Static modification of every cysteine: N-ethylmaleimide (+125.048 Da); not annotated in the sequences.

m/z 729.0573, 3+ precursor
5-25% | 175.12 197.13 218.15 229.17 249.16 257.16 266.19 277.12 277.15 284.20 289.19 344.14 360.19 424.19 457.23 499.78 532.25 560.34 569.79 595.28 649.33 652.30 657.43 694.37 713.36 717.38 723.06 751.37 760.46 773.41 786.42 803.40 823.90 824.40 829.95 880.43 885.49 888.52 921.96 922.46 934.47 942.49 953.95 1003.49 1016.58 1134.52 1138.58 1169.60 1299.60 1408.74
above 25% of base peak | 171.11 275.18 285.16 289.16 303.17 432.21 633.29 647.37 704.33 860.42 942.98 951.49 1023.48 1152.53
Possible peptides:
#1 [Acetyl]-LKQDLHTYQQQLSSAIAAK (55%)
#2 LK[Acetyl]QDLHTYQQQLSSAIAAK (10%)
#3 other (35%)
The fragments leave the site open.
Measured neutral mass: 2184.150 Da
Fragment annotation (first sequence): {"218.15": "y2", "266.19": "b2-H2O", "284.20": "b2", "289.19": "y3", "499.78": "y10-H2O++", "560.34": "y6", "647.37": "y7", "649.33": "b10++", "713.36": "b11++", "723.06": "p-H2O+++", "760.46": "y8", "773.41": "y14++", "829.95": "y15++", "888.52": "y9", "942.49": "y17-H2O++", "942.98": "y17-NH3++", "951.49": "y17++", "1016.58": "y10", "1169.60": "b9", "1408.74": "y13"}

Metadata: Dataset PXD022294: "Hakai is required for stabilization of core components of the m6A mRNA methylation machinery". This sample is of Drosophila melanogaster origin. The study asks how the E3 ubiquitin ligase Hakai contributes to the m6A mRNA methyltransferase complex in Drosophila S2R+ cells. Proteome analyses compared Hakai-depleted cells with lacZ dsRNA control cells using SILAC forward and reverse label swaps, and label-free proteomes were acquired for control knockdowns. Conditions of this sample: strain: S2R+; material: cells; genotype: control knockdown (lacZ dsRNA). Proteolytic enzyme: trypsin. Spectra were acquired by HCD fragmentation; the instrument was Q Exactive Plus.